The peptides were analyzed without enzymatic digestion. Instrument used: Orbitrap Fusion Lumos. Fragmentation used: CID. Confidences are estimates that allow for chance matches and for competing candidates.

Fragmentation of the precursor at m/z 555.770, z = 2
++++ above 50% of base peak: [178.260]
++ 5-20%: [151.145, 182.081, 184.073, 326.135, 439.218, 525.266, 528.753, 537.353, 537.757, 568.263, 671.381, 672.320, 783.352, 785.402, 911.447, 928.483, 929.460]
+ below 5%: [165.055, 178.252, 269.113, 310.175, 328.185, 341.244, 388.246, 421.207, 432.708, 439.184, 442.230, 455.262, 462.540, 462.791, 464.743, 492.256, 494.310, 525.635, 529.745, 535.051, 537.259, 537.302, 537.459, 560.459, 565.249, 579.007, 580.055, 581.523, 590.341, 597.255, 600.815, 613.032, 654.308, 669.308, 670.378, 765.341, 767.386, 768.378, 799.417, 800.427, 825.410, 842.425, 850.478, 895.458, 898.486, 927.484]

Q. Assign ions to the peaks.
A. 182.081 (y1 +Y), 269.113 (y2 +S), 326.135 (y3 +G), 439.218 (y4 +L), 568.263 (y5 +E), 669.308 (y6 +T), 783.352 (y7 +N), 328.185 (b3 +EVV), 442.230 (b4 +N), 672.320 (b6 +TE), 785.402 (b7 +L), 842.425 (b8 +G), 929.460 (b9 +S), 421.207 (y4-H2O), 765.341 (y7-H2O), 310.175 (b3-H2O), 525.266 (b5-H2O), 654.308 (b6-H2O), 767.386 (b7-H2O), 768.378 (b7-NH3), 911.447 (b9-H2O)

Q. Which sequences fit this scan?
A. EVVNTELGSY (confidence 99%)
Probably co-isolated: DVKDVIEQY, charge 2, m/z 554.78; its peaks: 439.184 (y3), 670.378 (b6), 799.417 (b7), 927.484 (b8)